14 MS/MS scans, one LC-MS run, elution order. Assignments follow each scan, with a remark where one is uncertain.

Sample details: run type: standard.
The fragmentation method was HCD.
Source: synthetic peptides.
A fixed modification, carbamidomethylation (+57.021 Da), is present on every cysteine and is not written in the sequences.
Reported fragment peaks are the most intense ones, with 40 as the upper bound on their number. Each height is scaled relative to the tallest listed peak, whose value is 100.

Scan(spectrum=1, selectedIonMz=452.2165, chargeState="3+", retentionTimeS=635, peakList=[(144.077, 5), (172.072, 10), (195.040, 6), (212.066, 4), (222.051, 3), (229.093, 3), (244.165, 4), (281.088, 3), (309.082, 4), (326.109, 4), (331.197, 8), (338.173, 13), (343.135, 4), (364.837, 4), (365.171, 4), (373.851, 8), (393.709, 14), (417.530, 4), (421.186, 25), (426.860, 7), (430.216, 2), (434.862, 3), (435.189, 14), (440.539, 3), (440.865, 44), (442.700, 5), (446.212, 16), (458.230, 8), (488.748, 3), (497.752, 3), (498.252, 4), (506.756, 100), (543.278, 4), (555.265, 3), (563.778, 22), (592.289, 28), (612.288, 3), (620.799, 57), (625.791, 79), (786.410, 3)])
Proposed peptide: NGGNPESRPDSPK
Chance of being right: 0.99
Modified residues: none; Bonds covered: 9 of 12; Neutral mass: 1353.628 Da
Peak identities: 506.76 [y9²⁺]; 620.80 [y12²⁺]; 592.29 [y11²⁺]; 563.78 [y10²⁺]; 446.21 [p-H2O³⁺]; 393.71 [y7²⁺]; 172.07 [b2]; 331.20 [y3]; 458.23 [y8²⁺]; 144.08 [a2]; 212.07 [b3-NH3]; 543.28 [y5]; 343.14 [b4]; 244.17 [y2]; 498.25 [y9-H2O²⁺ 13C]; 326.11 [b4-NH3]; 229.09 [b3]; 497.75 [y9-H2O²⁺]; 612.29 [y12-NH3²⁺]; 786.41 [y7]; 555.27 [y10-NH3²⁺]

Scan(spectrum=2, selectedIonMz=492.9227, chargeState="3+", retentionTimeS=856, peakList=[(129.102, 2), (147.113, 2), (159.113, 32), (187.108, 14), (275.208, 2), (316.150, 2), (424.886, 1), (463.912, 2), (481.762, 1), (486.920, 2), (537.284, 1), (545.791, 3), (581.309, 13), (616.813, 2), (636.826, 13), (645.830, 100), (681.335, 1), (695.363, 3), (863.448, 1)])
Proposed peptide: SVEAQVSKDEEKK
Chance of being right: 0.99
Modified residues: none; Bonds covered: 8 of 12; Neutral mass: 1475.746 Da
Peak identities: 645.83 [y11²⁺]; 159.11 [a2]; 187.11 [b2]; 636.83 [y11-H2O²⁺]; 581.31 [y10²⁺]; 545.79 [y9²⁺]; 695.36 [y12²⁺]; 463.91 [y12³⁺]; 275.21 [y2]; 129.10 [y1-H2O]; 316.15 [b3]; 147.11 [y1]; 486.92 [p-H2O³⁺]; 481.76 [y8²⁺]; 863.45 [y7]

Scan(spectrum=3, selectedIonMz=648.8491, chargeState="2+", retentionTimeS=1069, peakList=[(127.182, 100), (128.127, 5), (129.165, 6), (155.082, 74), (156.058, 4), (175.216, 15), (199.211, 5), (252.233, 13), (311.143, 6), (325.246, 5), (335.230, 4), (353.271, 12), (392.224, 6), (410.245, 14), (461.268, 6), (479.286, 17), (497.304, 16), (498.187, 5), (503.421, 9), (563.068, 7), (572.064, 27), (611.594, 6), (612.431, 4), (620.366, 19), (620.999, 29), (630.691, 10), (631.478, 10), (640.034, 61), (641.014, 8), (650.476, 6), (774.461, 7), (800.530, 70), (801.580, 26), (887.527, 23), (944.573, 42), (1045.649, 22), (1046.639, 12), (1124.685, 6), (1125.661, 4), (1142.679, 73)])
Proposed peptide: GPPTGSPAESIKR
Chance of being right: 0.60
Neutral mass: 1295.684 Da
Peak identities: 155.08 [b2]; 392.22 [y7-NH3²⁺]

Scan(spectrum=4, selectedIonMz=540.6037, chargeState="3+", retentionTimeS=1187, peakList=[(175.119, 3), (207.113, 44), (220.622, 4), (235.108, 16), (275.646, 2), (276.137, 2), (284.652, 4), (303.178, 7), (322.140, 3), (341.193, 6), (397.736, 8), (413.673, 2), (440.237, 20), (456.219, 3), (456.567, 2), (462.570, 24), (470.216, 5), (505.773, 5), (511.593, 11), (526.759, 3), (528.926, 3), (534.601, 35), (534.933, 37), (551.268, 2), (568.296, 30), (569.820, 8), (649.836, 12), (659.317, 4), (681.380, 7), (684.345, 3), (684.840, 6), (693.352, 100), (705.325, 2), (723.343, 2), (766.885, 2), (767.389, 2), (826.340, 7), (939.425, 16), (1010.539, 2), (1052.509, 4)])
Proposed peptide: SFSCKSELIQHQR
Chance of being right: 0.99
Modified residues: only the fixed ones; Bonds covered: 11 of 12; Neutral mass: 1618.789 Da
Peak identities: 693.35 [y11²⁺]; 207.11 [a2]; 534.93 [p-NH3³⁺]; 534.60 [p-H2O³⁺]; 568.30 [y4]; 462.57 [y11³⁺]; 440.24 [y3]; 939.43 [b8]; 235.11 [b2]; 649.84 [y10²⁺]; 511.59 [y12³⁺]; 397.74 [y6²⁺]; 569.82 [y9²⁺]; 826.34 [b7]; 681.38 [y5]; 303.18 [y2]; 341.19 [y5²⁺]; 684.84 [y11-NH3²⁺]; 470.22 [b8²⁺]; 505.77 [y8²⁺]; 659.32 [b11²⁺]; 1052.51 [b9]; 284.65 [y4²⁺]; 220.62 [y3²⁺]; 175.12 [y1]; 526.76 [b9²⁺]; 322.14 [b3]; 684.35 [y11-H2O²⁺]; 723.34 [b12²⁺]; 551.27 [y4-NH3]; 767.39 [y12²⁺ 13C]; 276.14 [y4-NH3²⁺]; 766.89 [y12²⁺]; 413.67 [b7²⁺]; 1010.54 [y8]

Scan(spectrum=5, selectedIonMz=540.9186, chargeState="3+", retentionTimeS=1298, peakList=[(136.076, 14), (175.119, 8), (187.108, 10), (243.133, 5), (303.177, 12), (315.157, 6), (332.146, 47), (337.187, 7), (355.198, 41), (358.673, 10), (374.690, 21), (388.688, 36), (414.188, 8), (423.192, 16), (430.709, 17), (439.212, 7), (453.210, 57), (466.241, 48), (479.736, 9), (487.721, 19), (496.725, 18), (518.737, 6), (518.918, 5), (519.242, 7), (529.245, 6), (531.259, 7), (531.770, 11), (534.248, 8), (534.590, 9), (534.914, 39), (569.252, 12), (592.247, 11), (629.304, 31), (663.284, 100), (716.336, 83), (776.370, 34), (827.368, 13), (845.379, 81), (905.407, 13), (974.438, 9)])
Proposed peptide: HHTSEAIESYYQR
Chance of being right: 0.99
Modified residues: none; Bonds covered: 8 of 12; Neutral mass: 1619.734 Da
Peak identities: 663.28 [b6]; 716.34 [y5]; 845.38 [y6]; 453.21 [b8²⁺]; 466.24 [y3]; 332.15 [b6²⁺]; 534.91 [p-H2O³⁺]; 388.69 [b7²⁺]; 776.37 [b7]; 629.30 [y4]; 487.72 [b9-H2O²⁺]; 496.73 [b9²⁺]; 423.19 [y6²⁺]; 136.08 [immonium Y]; 827.37 [y6-H2O]; 905.41 [b8]; 303.18 [y2]; 569.25 [b10-H2O²⁺]; 592.25 [b5]; 358.67 [y5²⁺]; 479.74 [y7²⁺]; 974.44 [b9-H2O]; 414.19 [y6-H2O²⁺]; 175.12 [y1]; 315.16 [y4²⁺]; 243.13 [internal IE]

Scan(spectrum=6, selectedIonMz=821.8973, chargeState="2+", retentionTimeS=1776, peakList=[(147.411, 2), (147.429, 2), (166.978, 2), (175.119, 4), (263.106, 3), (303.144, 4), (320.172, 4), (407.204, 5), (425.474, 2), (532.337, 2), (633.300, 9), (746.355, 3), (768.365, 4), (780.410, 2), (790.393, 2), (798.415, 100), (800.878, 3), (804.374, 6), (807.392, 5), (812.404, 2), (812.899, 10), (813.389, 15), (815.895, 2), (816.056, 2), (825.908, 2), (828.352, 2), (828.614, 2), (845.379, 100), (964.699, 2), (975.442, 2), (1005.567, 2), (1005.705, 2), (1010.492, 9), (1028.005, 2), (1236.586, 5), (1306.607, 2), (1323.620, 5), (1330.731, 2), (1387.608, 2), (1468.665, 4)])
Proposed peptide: YRSPEPDPYLSYR
Chance of being right: 0.90
Modified residues: none; Bonds covered: 5 of 12; Neutral mass: 1641.780 Da
Peak identities: 798.42 [y6]; 845.38 [b7]; 813.39 [p-NH3²⁺]; 812.90 [p-H2O²⁺]; 1010.49 [y8]; 633.30 [b5]; 407.20 [b3]; 1236.59 [y10]; 1323.62 [y11]; 320.17 [b2]; 175.12 [y1]; 303.14 [b2-NH3]; 1468.67 [b12]; 828.35 [b7-NH3]; 780.41 [y6-H2O]

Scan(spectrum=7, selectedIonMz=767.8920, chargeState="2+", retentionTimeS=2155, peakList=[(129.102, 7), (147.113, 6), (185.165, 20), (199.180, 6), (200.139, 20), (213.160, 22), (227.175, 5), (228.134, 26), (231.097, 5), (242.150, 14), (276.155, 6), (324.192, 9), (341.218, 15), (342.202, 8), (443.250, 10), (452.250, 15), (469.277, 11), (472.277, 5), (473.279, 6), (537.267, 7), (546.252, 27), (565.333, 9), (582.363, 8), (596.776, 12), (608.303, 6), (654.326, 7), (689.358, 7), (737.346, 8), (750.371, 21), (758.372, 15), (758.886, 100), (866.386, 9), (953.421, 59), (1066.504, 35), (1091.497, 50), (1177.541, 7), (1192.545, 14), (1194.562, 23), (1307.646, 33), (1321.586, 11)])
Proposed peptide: QVLQISEEANFEK
Chance of being right: 0.99
Modified residues: none; Bonds covered: 10 of 12; Neutral mass: 1533.769 Da
Peak identities: 758.89 [p-H2O²⁺]; 953.42 [y8]; 1066.50 [y9]; 1307.65 [y11]; 228.13 [b2]; 1194.56 [y10]; 213.16 [internal VL]; 200.14 [a2]; 185.17 [internal VL-CO]; 341.22 [b3]; 452.25 [b4-NH3]; 242.15 [internal LQ]; 469.28 [b4]; 866.39 [y7]; 324.19 [b3-NH3]; 565.33 [b5-NH3]; 737.35 [y6]; 582.36 [b5]; 129.10 [y1-H2O]; 654.33 [y11²⁺]; 537.27 [y4]; 1177.54 [y10-NH3]; 276.16 [y2]; 608.30 [y5]; 147.11 [y1]

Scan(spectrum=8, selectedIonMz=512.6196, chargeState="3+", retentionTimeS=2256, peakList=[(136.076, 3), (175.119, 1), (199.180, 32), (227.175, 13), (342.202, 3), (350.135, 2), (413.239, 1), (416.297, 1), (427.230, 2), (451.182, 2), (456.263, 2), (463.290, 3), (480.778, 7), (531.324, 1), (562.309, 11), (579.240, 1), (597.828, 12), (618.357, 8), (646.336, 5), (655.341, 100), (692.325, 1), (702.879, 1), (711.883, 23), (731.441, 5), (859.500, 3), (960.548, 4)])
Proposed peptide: LLDAYTQISDLKR
Chance of being right: 0.99
Modified residues: none; Bonds covered: 11 of 12; Neutral mass: 1534.837 Da
Peak identities: 655.34 [y11²⁺]; 199.18 [a2]; 711.88 [y12²⁺]; 227.18 [b2]; 597.83 [y10²⁺]; 562.31 [y9²⁺]; 618.36 [y5]; 480.78 [y8²⁺]; 646.34 [y11-H2O²⁺]; 731.44 [y6]; 960.55 [y8]; 342.20 [b3]; 859.50 [y7]; 136.08 [immonium Y]; 350.14 [internal DAY]; 451.18 [internal DAYT]; 531.32 [y4]; 416.30 [y3]; 175.12 [y1]; 702.88 [y12-H2O²⁺]; 413.24 [b4]

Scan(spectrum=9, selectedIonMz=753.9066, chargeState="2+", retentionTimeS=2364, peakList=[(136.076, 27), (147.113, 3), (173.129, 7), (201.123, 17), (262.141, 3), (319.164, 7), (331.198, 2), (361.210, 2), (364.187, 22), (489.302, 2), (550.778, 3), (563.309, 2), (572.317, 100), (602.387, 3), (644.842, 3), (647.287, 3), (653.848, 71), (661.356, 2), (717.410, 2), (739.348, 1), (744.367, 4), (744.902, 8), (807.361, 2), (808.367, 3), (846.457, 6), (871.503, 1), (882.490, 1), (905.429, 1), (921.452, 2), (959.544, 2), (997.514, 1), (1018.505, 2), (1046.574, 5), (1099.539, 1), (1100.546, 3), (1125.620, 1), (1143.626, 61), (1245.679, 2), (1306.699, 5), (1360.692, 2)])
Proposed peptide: SLYPSLEDLKVDK
Chance of being right: 0.99
Modified residues: none; Bonds covered: 11 of 12; Neutral mass: 1505.799 Da
Peak identities: 572.32 [y10²⁺]; 653.85 [y11²⁺]; 1143.63 [y10]; 136.08 [immonium Y]; 364.19 [b3]; 201.12 [b2]; 744.90 [p-H2O²⁺]; 173.13 [a2]; 846.46 [y7]; 1046.57 [y9]; 1306.70 [y11]; 644.84 [y11-H2O²⁺]; 262.14 [y2]; 147.11 [y1]; 602.39 [y5]; 361.21 [y3]; 717.41 [y6]; 563.31 [y10-H2O²⁺]; 959.54 [y8]; 489.30 [y4]; 661.36 [b6]; 1245.68 [b11]; 1360.69 [b12]; 1018.51 [b9]; 1125.62 [y10-H2O]; 905.43 [b8]

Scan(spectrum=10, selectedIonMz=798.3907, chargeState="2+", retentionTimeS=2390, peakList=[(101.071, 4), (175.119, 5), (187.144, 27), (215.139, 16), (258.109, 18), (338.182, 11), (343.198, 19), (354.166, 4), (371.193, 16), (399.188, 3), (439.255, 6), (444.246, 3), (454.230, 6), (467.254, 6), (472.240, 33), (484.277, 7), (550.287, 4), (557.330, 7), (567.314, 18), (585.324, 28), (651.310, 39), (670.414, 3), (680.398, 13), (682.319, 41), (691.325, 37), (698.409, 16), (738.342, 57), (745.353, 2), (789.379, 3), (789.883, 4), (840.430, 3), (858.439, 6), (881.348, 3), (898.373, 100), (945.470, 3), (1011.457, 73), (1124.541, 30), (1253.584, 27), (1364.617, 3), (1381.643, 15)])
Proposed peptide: TIQELLCSPSEYR
Chance of being right: 0.99
Modified residues: only the fixed ones; Bonds covered: 9 of 12; Neutral mass: 1594.767 Da
Peak identities: 898.37 [y7]; 1011.46 [y8]; 738.34 [y6]; 682.32 [y11-H2O²⁺]; 651.31 [y5]; 691.33 [y11²⁺]; 472.24 [b4]; 1124.54 [y9]; 585.32 [b5]; 1253.58 [y10]; 187.14 [a2]; 343.20 [b3]; 258.11 [internal QE]; 567.31 [b5-H2O]; 371.19 [internal IQE]; 215.14 [b2]; 698.41 [b6]; 1381.64 [y11]; 680.40 [b6-H2O]; 338.18 [y2]; 484.28 [internal IQEL]; 557.33 [a5]; 454.23 [b4-H2O]; 858.44 [b7]; 175.12 [y1]; 101.07 [immonium Q]; 789.88 [p-NH3²⁺]; 840.43 [b7-H2O]; 1364.62 [y11-NH3]; 945.47 [b8]; 789.38 [p-H2O²⁺]; 881.35 [y7-NH3]; 670.41 [a6]; 444.25 [a4]

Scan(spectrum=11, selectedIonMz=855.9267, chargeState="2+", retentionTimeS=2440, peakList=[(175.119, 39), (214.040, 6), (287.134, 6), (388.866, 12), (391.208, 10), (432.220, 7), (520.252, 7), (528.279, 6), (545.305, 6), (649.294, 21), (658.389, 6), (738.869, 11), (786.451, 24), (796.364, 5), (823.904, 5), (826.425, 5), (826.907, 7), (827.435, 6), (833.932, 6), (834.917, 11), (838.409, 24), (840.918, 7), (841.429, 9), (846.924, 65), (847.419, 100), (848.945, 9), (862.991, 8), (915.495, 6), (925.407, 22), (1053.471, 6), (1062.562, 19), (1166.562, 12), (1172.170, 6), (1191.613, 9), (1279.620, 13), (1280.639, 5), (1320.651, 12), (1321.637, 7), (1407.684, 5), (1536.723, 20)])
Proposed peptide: FSREEFEQILQER
Chance of being right: 0.99
Modified residues: none; Bonds covered: 11 of 12; Neutral mass: 1709.839 Da
Peak identities: 847.42 [p-NH3²⁺]; 846.92 [p-H2O²⁺]; 175.12 [y1]; 786.45 [y6]; 925.41 [b7]; 649.29 [b5]; 1536.72 [b12]; 1062.56 [y8]; 1279.62 [b10]; 1320.65 [y10]; 1166.56 [b9]; 738.87 [y11²⁺]; 391.21 [b3]; 1191.61 [y9]; 520.25 [b4]; 432.22 [y3]; 287.13 [y2-NH3]; 545.31 [y4]; 1053.47 [b8]; 658.39 [y5]; 915.50 [y7]; 528.28 [y4-NH3]; 796.36 [b6]; 1407.68 [b11]

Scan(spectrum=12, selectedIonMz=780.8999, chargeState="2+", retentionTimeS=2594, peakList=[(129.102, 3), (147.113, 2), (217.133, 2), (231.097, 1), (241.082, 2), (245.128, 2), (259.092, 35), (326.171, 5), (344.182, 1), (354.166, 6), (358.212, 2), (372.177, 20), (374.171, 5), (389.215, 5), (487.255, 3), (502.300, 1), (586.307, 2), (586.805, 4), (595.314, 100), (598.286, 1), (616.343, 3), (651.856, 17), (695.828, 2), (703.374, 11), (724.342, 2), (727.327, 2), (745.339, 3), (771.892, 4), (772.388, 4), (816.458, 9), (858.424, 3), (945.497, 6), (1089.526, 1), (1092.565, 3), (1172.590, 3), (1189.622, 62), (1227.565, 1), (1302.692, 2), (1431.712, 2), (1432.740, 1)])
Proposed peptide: EEIPFELSNLNQK
Chance of being right: 0.99
Modified residues: none; Bonds covered: 10 of 12; Neutral mass: 1559.785 Da
Peak identities: 595.31 [y10²⁺]; 1189.62 [y10]; 259.09 [b2]; 372.18 [b3]; 651.86 [y11²⁺]; 703.37 [y6]; 816.46 [y7]; 354.17 [b3-H2O]; 945.50 [y8]; 374.17 [internal PFE]; 389.22 [y3]; 772.39 [p-NH3²⁺]; 771.89 [p-H2O²⁺]; 586.81 [y10-NH3²⁺]; 745.34 [b6]; 616.34 [y5]; 129.10 [y1-H2O]; 1092.57 [y9]; 1172.59 [b10]; 858.42 [b7]; 487.26 [internal EIPF]; 586.31 [y10-H2O²⁺]; 241.08 [b2-H2O]; 727.33 [b6-H2O]; 147.11 [y1]; 358.21 [internal IPF]; 245.13 [internal PF]; 217.13 [internal PF-CO]; 502.30 [y4]; 598.29 [b5-H2O]; 344.18 [a3]; 231.10 [a2]

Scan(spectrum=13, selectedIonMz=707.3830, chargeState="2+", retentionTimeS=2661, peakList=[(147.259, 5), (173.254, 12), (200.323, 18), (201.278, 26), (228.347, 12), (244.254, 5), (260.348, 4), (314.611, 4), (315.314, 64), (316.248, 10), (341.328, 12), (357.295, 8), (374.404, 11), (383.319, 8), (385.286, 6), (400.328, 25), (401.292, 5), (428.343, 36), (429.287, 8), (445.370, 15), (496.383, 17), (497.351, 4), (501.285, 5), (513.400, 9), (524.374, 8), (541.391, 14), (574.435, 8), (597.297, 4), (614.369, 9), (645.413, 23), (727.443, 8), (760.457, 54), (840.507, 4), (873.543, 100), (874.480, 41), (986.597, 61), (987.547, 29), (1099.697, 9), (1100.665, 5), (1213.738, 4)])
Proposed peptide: AENLLLDAEANIK
Chance of being right: 0.60
Neutral mass: 1412.751 Da
Peak identities: no assignments

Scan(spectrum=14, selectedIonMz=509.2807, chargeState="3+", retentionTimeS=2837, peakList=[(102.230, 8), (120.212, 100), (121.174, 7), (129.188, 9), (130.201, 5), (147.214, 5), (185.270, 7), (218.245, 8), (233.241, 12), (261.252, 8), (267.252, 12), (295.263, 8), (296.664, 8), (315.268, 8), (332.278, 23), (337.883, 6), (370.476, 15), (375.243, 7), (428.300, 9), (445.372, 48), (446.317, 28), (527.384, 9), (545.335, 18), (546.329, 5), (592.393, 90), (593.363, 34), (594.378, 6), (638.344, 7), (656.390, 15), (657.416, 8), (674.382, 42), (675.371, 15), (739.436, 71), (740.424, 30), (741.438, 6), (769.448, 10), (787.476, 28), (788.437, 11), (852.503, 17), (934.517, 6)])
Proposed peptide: DKTTVELFFLNAK
Chance of being right: 0.60
Neutral mass: 1524.820 Da
Peak identities: 852.50 [y7]